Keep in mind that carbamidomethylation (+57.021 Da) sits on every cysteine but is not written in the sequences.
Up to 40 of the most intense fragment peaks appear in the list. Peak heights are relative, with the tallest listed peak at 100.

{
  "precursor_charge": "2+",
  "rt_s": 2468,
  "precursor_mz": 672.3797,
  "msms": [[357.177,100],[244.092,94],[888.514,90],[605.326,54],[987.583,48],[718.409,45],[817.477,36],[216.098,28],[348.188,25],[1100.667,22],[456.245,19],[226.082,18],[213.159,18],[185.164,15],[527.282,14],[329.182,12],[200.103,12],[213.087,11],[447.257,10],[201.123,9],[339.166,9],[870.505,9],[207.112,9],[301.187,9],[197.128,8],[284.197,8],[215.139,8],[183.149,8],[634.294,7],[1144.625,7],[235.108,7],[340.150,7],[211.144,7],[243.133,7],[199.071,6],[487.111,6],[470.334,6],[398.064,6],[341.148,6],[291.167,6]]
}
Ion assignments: 185.164: int(LV-CO) | 201.123: int(TV) | 213.159: int(LV) | 215.139: int(EL-CO) | 216.098: a2 | 226.082: b2-H2O | 243.133: int(EL) | 244.092: b2 | 284.197: int(LVA) | 291.167: y3 | 329.182: a3 | 339.166: b3-H2O | 340.150: b3-NH3 | 348.188: y4 | 357.177: b3 | 447.257: y5 | 456.245: b4 | 527.282: b5 | 605.326: y7 | 718.409: y8 | 817.477: y9 | 870.505: y10-H2O | 888.514: y10 | 987.583: y11 | 1100.667: y12
Likeliest peptide: NELVAVIGTVGSGK, firm
Modified residues: none
Calculated mass: 1342.7456 Da
Intensity explained: 86%
Cleavages seen: 9 of 13
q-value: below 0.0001
From protein: ATP-binding cassette transporter protein YOR1-like protein (CTHT_0062200, G0SE28)
Location: 599-612
Measured neutral mass: 1342.745 Da
Order taken from the database: N1-E2, G8-T9, S12-K14

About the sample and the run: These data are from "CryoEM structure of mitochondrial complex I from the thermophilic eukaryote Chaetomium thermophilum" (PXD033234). The sample is from Thermochaetoides thermophila. Sample conditions: material: purified mitochondrial complex I. Proteolysis: trypsin. The fragmentation method was HCD, and the measurements were made on Orbitrap Fusion Lumos.